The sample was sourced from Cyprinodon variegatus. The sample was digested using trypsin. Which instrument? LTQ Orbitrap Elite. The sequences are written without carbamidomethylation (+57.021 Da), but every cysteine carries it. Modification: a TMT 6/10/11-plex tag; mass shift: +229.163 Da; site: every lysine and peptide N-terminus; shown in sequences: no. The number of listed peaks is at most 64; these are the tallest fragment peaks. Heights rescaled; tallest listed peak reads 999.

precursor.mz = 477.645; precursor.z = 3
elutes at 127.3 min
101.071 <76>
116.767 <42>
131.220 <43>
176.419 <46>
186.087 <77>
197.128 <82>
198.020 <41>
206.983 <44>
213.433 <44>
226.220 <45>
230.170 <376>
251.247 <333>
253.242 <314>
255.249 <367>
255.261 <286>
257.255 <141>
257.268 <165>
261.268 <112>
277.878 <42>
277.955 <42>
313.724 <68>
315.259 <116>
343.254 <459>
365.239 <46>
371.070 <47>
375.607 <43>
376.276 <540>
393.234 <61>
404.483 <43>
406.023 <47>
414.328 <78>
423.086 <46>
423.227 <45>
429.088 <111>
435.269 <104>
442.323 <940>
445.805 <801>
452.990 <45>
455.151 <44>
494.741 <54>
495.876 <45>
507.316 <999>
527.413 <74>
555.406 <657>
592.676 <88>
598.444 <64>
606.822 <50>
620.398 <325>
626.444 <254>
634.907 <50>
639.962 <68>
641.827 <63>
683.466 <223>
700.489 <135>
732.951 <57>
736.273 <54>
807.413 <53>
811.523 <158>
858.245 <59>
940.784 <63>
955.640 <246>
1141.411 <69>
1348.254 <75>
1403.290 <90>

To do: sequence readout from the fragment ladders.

Converting the precursor at m/z 477.645 (3+) to neutral mass gives 1429.913 Da.

Reading from the C-terminal end, the y series starts at water plus a proton (19.018):
y1 376.276: +357.258 = K(+229.16)
y2 507.316: +131.040 = M
y3 620.398: +113.082 = L/I
Last y ion to MH+: 810.52 = a gap that this step does not resolve

For the b series, read from the N-terminus and start from a proton (1.007):
b1 343.254: +342.247 = L/I with the terminal +229.16
b2 442.323: +99.069 = V
b3 555.406: +113.083 = L/I
b4 626.444: +71.038 = A
b5 683.466: +57.022 = G
b6 811.523: +128.057 = Q
From the last b ion up to MH+ less water: 601.39 = a gap that this step does not resolve

The matched peptide reads LVIAGQIMK and has a calculated mass of 1429.910 Da. These steps cannot tell L from I.

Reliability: 99%
Peak annotations: y(2) at 507.316, b(2) at 442.323, b(3) at 555.406, y(1) at 376.276, b(1) at 343.254, whole tag at 230.170, y(3) at 620.398, b(4) at 626.444, b(5) at 683.466, b(6) at 811.523, a(1) at 315.259, a(2) at 414.328, int GQ at 186.087, immonium Q at 101.071, a(3) at 527.413